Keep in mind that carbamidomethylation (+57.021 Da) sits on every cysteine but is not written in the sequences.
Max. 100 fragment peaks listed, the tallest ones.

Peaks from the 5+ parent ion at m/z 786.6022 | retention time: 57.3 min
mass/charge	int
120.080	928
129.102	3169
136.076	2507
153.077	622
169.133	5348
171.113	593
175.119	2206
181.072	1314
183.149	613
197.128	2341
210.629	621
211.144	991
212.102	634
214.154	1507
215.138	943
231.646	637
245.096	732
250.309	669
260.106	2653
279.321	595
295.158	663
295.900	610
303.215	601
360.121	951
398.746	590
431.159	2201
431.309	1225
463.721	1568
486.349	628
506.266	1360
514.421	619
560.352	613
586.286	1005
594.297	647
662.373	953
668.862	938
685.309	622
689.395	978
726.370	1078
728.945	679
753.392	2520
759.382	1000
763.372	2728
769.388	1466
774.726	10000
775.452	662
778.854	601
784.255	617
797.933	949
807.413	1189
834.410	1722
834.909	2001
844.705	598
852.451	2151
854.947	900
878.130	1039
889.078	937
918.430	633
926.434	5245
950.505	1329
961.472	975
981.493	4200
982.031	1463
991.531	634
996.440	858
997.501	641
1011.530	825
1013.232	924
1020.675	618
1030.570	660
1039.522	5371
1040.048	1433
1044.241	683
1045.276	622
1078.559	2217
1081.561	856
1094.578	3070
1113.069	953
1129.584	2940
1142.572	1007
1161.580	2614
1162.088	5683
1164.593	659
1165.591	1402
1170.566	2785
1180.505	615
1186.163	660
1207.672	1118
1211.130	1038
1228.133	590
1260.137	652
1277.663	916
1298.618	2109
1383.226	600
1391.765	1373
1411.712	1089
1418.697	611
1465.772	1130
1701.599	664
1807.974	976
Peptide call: YTQRVDYIMQLPVPM[Oxidation]DAALNKEELLEYEEKKR
P(correct): 0.99
Modified residues: oxidation on M15 | Formula: C174H278N44O55S2 | Precursor error: -0.1 ppm | Intensity explained: 49% | Backbone bonds with an ion: 21 of 31 | Protein: Ubiquitin carboxyl-terminal hydrolase 5 (USP5, P45974) | Species: Homo sapiens | Measured neutral mass: 3927.975 Da | Order taken from the database: Y1-D6, M15-D16, A17-K21
Fragment matches:
136.08,imm Y
175.12,y1
303.22,y2
360.12,internal PM[Oxidation]D
431.16,internal PM[Oxidation]DA
431.31,y3
463.72,b7^2
560.35,y4
668.86,y10^2
689.40,y5
763.37,b6
774.73,y19^3
852.45,y6
926.43,b7
981.49,y7
982.03,y16^2
1011.53,a8
1039.52,b8
1094.58,y8
1113.07,y18^2
1129.58,y19-CH4SO^2
1142.57,a9
1161.58,y19^2
1162.09,y19^2 iso1
1170.57,b9
1207.67,y9
1211.13,y20^2
1298.62,b10
1411.71,b11
1465.77,y11

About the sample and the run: The sample is from Homo sapiens. Recorded for this sample: clinical group: histologically normal; time: fetal; material: ovary; extract: basic reversed-phase peptide fractionation; method: basic reversed-phase fractionation, LTQ Orbitrap Elite; fraction: 14. Proteins were cut into peptides with trypsin. Spectra were acquired by HCD fragmentation.